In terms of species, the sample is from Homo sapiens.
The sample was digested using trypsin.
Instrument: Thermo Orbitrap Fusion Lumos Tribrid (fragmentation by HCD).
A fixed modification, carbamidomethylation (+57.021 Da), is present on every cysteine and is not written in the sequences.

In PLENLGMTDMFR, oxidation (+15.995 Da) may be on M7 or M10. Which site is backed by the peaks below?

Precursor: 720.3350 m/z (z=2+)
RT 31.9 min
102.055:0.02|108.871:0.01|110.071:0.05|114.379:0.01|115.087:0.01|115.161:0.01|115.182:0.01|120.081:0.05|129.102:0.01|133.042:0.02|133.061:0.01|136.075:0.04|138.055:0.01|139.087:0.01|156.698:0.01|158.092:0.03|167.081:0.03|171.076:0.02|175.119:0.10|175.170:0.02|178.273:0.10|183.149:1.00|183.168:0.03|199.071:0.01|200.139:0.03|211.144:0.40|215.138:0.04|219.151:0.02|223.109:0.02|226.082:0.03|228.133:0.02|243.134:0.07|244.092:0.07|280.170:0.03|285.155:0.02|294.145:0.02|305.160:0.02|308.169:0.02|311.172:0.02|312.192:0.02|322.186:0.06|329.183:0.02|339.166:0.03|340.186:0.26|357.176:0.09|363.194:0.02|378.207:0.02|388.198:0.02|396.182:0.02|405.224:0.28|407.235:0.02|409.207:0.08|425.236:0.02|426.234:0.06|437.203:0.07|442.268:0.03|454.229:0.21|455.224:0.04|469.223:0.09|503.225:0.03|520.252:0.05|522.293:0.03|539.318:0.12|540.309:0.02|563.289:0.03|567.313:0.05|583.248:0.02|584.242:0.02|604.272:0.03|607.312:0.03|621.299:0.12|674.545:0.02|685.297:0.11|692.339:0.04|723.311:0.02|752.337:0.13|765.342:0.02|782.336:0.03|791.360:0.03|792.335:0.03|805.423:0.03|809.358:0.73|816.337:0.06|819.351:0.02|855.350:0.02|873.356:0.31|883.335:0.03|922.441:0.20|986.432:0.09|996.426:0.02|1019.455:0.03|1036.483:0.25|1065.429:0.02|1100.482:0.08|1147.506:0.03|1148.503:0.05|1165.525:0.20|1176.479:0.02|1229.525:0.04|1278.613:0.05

The answer is M10, corresponding to PLENLGMTDM[Oxidation]FR. A modification at M10 accounts for y3 at 469.223, y4 at 584.242 and y5 at 685.297, whereas one at M7 does not.

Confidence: confident, 99%
Explained peaks: 102.055 (E immonium), 120.081 (F immonium), 158.092 (y1-NH3), 175.119 (y1), 183.149 (a2), 200.139 (internal-NL-CO), 211.144 (b2), 215.138 (internal-LE-CO), 226.082 (internal-EN-H2O), 228.133 (internal-NL), 243.134 (internal-LE), 244.092 (internal-EN), 285.155 (internal-NLG), 305.160 (y2-NH3), 312.192 (a3), 322.186 (y2), 339.166 (internal-LEN-H2O), 340.186 (b3), 357.176 (internal-LEN), 405.224 (y3-CH4SO), 426.234 (a4), 437.203 (b4-NH3), 454.229 (b4), 469.223 (y3), 520.252 (y4-CH4SO), 539.318 (a5), 567.313 (b5), 584.242 (y4), 607.312 (b6-NH3), 621.299 (y5-CH4SO), 685.297 (y5), 752.337 (y6-CH4SO), 809.358 (y7-CH4SO), 816.337 (y6), 855.350 (y7-H2O), 873.356 (y7), 922.441 (y8-CH4SO), 1036.483 (y9-CH4SO), 1100.482 (y9), 1165.525 (y10-CH4SO), 1229.525 (y10), 1278.613 (y11-CH4SO)